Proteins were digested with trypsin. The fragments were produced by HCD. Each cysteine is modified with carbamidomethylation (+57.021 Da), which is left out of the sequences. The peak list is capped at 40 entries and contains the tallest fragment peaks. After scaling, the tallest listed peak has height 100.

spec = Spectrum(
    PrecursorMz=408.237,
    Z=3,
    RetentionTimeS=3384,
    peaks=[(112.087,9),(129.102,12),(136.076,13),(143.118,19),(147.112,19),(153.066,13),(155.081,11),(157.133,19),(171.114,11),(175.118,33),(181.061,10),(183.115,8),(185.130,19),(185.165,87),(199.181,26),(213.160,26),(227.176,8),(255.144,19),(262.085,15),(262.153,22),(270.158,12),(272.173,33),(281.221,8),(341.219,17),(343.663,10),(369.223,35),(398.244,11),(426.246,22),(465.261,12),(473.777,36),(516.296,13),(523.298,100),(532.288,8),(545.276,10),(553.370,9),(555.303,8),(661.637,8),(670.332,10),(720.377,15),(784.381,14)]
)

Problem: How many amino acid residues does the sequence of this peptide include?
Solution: It has 11 residues.

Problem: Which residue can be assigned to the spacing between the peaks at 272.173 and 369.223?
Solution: Here the gap is 97.050, a match for proline (P) with its residue mass of 97.053.

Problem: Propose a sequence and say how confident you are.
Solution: LVLLNM[Oxidation]PGPPR (confidence 0.99)

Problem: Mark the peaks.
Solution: 523.298 y5+, 185.165 a2+, 369.223 y3+, 272.173 y2+, 175.118 y1+, 199.181 LL-CO internal, 213.160 b2+, 262.153 y5++, 426.246 y4+, 255.144 y2-NH3+, 341.219 LLN internal, 262.085 NM[Oxidation] internal, 720.377 y7-CH4SO+, 784.381 y7+, 155.081 PG internal, 670.332 y6+, 553.370 b5+, 112.087 Imm-R-NH3, 227.176 LL internal, 555.303 y10++